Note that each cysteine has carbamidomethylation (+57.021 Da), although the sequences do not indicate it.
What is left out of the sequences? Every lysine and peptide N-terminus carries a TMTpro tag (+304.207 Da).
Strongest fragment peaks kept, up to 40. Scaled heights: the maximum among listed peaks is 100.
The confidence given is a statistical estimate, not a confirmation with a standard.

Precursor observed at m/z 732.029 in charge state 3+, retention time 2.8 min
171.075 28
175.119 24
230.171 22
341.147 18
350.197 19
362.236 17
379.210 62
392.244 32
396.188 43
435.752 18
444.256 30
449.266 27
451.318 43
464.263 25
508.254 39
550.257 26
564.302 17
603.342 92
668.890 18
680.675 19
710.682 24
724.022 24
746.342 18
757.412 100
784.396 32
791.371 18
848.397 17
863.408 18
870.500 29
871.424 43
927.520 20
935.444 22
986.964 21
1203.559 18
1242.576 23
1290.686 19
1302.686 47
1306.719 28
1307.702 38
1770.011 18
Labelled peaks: 175.119: y1 +R | 508.254: y4 +SVM[Oxidation] | 791.371: y7 +PAD | 396.188: y7++ | 848.397: y8 +G | 550.257: y18+++ | 392.244: b1 +S | 449.266: b2 +G | 603.342: b4 +PG | 757.412: b6 +PG | 870.500: b7 +L | 927.520: b8 +G | 444.256: y4-CH4SO | 784.396: y8-CH4SO | 871.424: y9-CH4SO | 1203.559: y13-CH4SO | 341.147: internal GPAD
Likeliest peptide: SGPGPGLGSGSTSGPADSVM[Oxidation]R (99%)
Elemental formula: C83[13C]7H149N25[15N]2O34S; Bonds covered: 11 of 20; Protein: Microtubule-associated protein 6 (MAP6, Q96JE9); Species: Homo sapiens; Precursor neutral mass: 2193.065 Da

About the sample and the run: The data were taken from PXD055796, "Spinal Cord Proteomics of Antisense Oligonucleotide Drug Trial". Source species: Homo sapiens. The sample: run type: fraction series; material: spinal cord tissue; extract: high-pH reversed-phase peptide fraction; fraction: 60. Proteolysis was carried out with trypsin. Acquisition: HCD on Orbitrap Astral.